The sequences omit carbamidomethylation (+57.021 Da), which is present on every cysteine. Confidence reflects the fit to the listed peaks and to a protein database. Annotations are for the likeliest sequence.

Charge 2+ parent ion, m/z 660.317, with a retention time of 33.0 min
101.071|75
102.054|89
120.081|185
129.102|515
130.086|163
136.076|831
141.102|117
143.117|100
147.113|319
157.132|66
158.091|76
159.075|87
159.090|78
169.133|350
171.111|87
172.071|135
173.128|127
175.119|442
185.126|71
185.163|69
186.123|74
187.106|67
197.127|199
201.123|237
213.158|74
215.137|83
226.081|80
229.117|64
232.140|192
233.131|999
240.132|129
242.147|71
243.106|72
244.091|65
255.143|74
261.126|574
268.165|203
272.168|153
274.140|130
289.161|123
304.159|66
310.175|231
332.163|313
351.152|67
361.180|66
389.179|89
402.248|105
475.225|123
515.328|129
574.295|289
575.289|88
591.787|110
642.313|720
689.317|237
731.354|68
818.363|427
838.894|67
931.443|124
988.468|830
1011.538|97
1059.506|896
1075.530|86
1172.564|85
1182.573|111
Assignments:
* 233.131 = a2
* 1059.506 = y10
* 988.468 = y9
* 261.126 = b2
* 175.119 = y1
* 818.363 = y7
* 332.163 = b3
* 574.295 = y5
* 689.317 = y6
* 268.165 = b3-CH4SO
* 197.127 = b2-CH4SO
* 232.140 = y2
* 931.443 = y8
* 475.225 = y4
* 143.117 = internal-GL-CO
* 102.054 = immonium E
* 171.111 = internal-GL
* 226.081 = internal-NE-H2O
* 158.091 = y1-NH3
* 185.126 = internal-LA
* 242.147 = internal-LAG
* 157.132 = internal-LA-CO
* 361.180 = y3
* 244.091 = internal-NE
Assignment: M[+15.9949]LAGLEDVNEGR - 99%
Modified residues: oxidation on M1; Molecular formula: C53H90N16O21S; Theoretical neutral mass: 1318.6187 Da; Observed mass: 1318.619 Da; Order not shown by the fragments: M1-L2

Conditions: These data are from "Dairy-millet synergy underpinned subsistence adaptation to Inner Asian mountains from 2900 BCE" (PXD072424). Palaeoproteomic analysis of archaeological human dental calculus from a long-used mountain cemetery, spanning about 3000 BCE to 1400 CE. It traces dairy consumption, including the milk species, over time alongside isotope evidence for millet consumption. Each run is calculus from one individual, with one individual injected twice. Dental calculus (5–10 mg) demineralized in 0.5 M EDTA, lysed in SDS/DTT buffer, FASP with urea washes, iodoacetamide alkylation, overnight trypsin digestion, C18 StageTip cleanup; label-free LC-MS/MS on a Q Exactive HF-X. Recorded for this sample: organism: Homo sapiens; material: dental calculus; extract: EDTA demineralization, FASP tryptic digest. Proteins were cut into peptides with trypsin.